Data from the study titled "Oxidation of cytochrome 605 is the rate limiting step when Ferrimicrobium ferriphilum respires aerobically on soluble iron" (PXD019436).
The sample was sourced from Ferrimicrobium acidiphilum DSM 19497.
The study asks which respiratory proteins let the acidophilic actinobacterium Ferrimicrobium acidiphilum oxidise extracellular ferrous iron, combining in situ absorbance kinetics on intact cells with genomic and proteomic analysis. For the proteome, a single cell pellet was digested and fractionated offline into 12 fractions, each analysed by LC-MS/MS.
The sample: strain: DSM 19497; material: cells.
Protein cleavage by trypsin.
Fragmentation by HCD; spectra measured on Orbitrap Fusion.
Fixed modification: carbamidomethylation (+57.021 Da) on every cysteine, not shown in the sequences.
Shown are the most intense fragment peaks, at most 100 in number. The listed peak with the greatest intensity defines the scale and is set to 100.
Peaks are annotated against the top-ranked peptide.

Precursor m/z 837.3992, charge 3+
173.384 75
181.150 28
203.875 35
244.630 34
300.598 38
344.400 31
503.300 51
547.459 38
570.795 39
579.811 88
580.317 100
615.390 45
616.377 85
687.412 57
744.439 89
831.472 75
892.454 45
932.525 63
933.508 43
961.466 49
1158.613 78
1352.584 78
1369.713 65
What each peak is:
mz,ion
580.32,y12^2+i
744.44,y8
579.81,y12^2
616.38,y6
1158.61,y12
1352.58,b12
831.47,y9
932.53,y10
687.41,y7
503.30,y5
Top hit: IWGFVGDGEFDEPETSGALSLAGR 0.90
Error: -0.1 ppm | Explained intensity: 57% | Bond coverage: 7 of 23 | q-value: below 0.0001 | Organism: Ferrimicrobium acidiphilum | Residues the ladder does not order: I1-E12, P13-E14, S20-R24